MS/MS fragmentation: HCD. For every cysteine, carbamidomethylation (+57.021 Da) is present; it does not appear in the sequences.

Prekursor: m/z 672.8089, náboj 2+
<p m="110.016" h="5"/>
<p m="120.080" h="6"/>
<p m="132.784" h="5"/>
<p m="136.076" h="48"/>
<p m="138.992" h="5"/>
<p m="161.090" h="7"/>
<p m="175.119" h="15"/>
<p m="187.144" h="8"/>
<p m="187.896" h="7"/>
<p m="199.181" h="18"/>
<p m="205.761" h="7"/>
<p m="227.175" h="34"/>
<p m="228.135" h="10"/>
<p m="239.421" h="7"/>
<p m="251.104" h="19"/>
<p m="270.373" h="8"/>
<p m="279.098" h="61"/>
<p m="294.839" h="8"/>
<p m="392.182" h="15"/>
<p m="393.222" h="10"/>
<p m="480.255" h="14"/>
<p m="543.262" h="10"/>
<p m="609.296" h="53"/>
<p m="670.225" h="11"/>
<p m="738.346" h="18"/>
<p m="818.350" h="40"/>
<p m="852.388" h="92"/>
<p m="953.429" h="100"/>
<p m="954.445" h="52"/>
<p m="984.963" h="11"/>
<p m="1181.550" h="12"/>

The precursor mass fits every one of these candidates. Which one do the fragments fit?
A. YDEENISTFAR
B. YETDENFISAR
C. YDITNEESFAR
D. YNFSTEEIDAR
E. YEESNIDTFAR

YDITNEESFAR, listed as C.

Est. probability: 99%
What each peak is: {"120.08": "immonium F", "136.08": "immonium Y", "175.12": "y1", "251.10": "a2", "279.10": "b2", "392.18": "b3", "393.22": "y3", "480.26": "y4", "609.30": "y5", "738.35": "y6", "852.39": "y7", "953.43": "y8", "1181.55": "y10"}